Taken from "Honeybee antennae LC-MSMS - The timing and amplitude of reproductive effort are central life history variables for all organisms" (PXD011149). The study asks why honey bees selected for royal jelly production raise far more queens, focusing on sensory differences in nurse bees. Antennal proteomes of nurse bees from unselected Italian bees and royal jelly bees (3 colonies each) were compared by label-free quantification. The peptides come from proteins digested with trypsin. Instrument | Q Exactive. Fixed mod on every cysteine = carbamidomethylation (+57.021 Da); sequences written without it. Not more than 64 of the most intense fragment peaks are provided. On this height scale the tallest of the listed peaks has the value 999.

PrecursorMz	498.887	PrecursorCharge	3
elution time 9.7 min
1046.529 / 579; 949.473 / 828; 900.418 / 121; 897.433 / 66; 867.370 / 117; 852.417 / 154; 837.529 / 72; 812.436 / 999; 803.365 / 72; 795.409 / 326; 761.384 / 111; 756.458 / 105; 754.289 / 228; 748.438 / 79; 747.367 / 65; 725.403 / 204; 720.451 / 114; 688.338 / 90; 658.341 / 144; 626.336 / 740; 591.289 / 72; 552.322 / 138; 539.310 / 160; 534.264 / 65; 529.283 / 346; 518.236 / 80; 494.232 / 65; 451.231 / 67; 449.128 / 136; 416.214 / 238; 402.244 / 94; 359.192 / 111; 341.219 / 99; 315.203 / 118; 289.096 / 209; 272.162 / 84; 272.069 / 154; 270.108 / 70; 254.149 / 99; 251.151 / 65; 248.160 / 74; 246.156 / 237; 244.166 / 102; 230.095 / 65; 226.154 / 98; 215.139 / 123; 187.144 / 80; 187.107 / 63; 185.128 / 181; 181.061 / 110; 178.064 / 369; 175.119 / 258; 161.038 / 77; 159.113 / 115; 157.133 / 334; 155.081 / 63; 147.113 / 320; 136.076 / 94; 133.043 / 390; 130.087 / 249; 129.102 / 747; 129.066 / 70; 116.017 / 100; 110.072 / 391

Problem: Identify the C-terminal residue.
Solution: Lysine [K].

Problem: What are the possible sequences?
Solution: CQCPPGHELGPDK
Match probability: 99%

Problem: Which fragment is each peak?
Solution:
110.072 → imm(H)
129.102 → y1-H2O
130.087 → y1-NH3
133.043 → a1
147.113 → y1
270.108 → int GPD
272.069 → b2-NH3
289.096 → b2
359.192 → y3
416.214 → y4
449.128 → b3
518.236 → int PPGHE
534.264 → int PGHEL
591.289 → int PGHELG
658.341 → y6
852.417 → y8
949.473 → y9
1046.529 → y10
Likely also present: ALSVSHQVR [z=2] - y1 175.119, b2 185.128, b3 272.162, y3 402.244, y5 626.336, y6 725.403, y7 812.436